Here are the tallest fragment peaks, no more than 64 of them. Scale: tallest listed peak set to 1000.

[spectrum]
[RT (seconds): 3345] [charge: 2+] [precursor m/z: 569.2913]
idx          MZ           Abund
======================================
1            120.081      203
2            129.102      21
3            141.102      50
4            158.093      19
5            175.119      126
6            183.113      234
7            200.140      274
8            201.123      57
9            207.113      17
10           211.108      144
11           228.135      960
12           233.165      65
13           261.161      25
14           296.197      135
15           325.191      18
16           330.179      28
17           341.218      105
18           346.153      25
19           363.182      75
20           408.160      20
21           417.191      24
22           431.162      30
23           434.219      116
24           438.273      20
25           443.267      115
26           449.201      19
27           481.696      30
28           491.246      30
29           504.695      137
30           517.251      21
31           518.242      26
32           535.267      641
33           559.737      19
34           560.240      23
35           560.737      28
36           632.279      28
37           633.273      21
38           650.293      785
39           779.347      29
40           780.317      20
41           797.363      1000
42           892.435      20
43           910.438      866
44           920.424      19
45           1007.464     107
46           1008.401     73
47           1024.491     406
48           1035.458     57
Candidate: INLFDTAGMR (99%)
Modifications: none | Theoretical neutral mass: 1136.5648 Da | Matched intensity: 84% | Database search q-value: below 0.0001 | Species: Brucella abortus | Measured neutral mass: 1136.568 Da
Ions assigned: 175.119 (y1+) | 363.182 (y3+) | 434.219 (y4+) | 535.267 (y5+) | 650.293 (y6+) | 797.363 (y7+) | 910.438 (y8+) | 1024.491 (y9+) | 228.135 (b2+) | 341.218 (b3+) | 158.093 (y1-NH3+) | 346.153 (y3-NH3+) | 417.191 (y4-NH3+) | 517.251 (y5-H2O+) | 518.242 (y5-NH3+) | 632.279 (y6-H2O+) | 633.273 (y6-NH3+) | 779.347 (y7-H2O+) | 892.435 (y8-H2O+) | 1007.464 (y9-NH3+) | 211.108 (b2-NH3+) | 200.140 (a2+) | 233.165 (int LF-CO) | 261.161 (int LF) | 120.081 (immonium F)

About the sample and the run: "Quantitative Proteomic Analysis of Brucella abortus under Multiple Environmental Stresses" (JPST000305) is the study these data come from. The sample comes from Brucella abortus. Sample details: strain: 104-M; material: cells. Proteins were cut into peptides with trypsin. Recorded on Q Exactive.